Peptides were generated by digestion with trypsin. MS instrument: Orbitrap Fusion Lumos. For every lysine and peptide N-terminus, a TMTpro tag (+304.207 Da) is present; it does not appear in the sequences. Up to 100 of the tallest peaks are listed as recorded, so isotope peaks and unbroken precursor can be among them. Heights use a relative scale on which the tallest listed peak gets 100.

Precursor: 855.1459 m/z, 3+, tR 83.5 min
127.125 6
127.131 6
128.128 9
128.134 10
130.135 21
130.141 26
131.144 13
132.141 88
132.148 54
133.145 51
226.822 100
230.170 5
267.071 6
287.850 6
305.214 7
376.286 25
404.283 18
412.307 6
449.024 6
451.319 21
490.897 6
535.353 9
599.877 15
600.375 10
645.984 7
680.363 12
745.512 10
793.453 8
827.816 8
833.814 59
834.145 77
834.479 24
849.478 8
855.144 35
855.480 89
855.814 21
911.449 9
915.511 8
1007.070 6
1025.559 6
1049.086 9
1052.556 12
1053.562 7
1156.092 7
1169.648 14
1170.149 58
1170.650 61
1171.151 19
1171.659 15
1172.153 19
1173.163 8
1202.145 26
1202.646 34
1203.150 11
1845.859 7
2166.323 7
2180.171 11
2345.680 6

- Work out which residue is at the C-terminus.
  K = lysine.

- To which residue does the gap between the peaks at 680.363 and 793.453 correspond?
  They sit 113.090 apart, and that matches leucine or isoleucine (L/I) (residue mass 113.084).

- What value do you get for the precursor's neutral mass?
  Using (m/z − 1.00728) × 3, the mass is 2562.416 Da.

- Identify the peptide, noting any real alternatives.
  VM(ox)EIADTVADEWKK
Confidence: confident

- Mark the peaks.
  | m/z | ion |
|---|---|
| 451.319 | y1 +K |
| 535.353 | y3(2+) +WK |
| 599.877 | y4(2+) +E |
| 1007.070 | y12(2+) |
| 404.283 | b1 +V |
| 680.363 | b3 +M(ox)E |
| 793.453 | b4 +I |
| 915.511 | b6-64 |
| 376.286 | a1 |
| 833.814 | precursor-64(3+) |
| 849.478 | precursor-17(3+) |
| 855.144 | precursor(3+) |
| 305.214 | whole tag |
| 127.125 | tag reporter |
| 127.131 | tag reporter |
| 128.128 | tag reporter |
| 128.134 | tag reporter |
| 130.135 | tag reporter |
| 130.141 | tag reporter |
| 131.144 | tag reporter |
| 132.141 | tag reporter |
| 132.148 | tag reporter |
| 133.145 | tag reporter |
| 600.375 | y4(2+)+i |
| 834.145 | precursor-64(3+)+i |
| 834.479 | precursor-64(3+)+2i |
| 855.480 | precursor(3+)+i |
| 855.814 | precursor(3+)+2i |

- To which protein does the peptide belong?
  Uncharacterized protein (Bd1327, Q6MND1), residues 132 to 145.

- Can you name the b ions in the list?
  b1, b3 and b4.